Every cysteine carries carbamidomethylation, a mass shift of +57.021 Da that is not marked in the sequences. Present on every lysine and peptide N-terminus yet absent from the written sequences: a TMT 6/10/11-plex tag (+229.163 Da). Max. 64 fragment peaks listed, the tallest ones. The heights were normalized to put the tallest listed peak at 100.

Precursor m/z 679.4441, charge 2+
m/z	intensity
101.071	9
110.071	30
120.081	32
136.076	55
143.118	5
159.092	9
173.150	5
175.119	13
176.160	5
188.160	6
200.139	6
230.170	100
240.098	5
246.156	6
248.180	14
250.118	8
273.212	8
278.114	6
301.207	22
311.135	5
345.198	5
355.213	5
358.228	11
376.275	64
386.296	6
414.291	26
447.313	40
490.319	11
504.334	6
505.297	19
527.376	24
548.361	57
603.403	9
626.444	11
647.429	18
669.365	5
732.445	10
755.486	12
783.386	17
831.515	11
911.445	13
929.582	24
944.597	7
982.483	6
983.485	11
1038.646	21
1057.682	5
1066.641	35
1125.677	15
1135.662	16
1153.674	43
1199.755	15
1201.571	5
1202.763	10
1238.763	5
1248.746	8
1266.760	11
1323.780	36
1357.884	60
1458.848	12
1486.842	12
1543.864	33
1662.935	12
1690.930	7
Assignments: y1 376.275, y2 490.319, y3 603.403, y4 732.445, y5 831.515, y6 944.597, y7 1057.682, b1 301.207, b2 414.291, b3 527.376, b4 626.444, b5 755.486, a1 273.212, a2 386.296, prec 1357.884, whole tag 230.170
Best candidate: ALLVELNK (confidence 99%)
Formula: C57[13C]8H114N12[15N]2O16; Calculated monoisotopic mass: 1356.8746 Da; Bonds covered: 7 of 7; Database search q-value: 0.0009; Source protein: Terminal uridylyltransferase 7 (TUT7, Q5VYS8); Observed mass: 1356.874 Da; Order taken from the database: none

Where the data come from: This one is from Homo sapiens. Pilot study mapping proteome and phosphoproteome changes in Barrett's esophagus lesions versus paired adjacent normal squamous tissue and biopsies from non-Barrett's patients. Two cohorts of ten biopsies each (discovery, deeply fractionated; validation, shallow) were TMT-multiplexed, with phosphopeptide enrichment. Digest: trypsin. Spectrometer: Q Exactive HF-X. Multiply charged fragments may be listed at their singly charged m/z, since the data were charge-deconvoluted.